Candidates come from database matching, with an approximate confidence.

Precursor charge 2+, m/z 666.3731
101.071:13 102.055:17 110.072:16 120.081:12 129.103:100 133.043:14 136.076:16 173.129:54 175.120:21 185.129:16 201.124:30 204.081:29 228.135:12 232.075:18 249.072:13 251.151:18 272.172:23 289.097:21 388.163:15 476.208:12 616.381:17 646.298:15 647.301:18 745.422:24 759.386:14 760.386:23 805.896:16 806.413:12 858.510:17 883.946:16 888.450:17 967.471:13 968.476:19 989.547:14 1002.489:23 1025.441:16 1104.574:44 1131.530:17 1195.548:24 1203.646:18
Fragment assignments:
- 102.06: imm. E
- 175.12: y1+
- 616.38: y6+
- 745.42: y7+
- 858.51: y8+
- 989.55: y9+
- 1104.57: y10+
- 1203.65: y11+
Best candidate: KVDMLEGVSVVR, confident, 99%
Formula: C57H102N16O18S; Theoretical neutral mass: 1330.7279 Da; Precursor error: +2.8 ppm; Explained intensity: 20%

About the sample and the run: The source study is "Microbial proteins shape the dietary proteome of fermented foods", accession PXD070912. Metaproteomic survey of 17 fermented foods, each analysed in triplicate, to measure how much microbial protein contributes to the food proteome. This subset holds three tempeh runs. Sample conditions: material: tempeh; extract: SDS lysate, S-Trap tryptic peptides. Protease for the digest: trypsin. The spectra come from Orbitrap Exploris 480, and fragmentation was by HCD.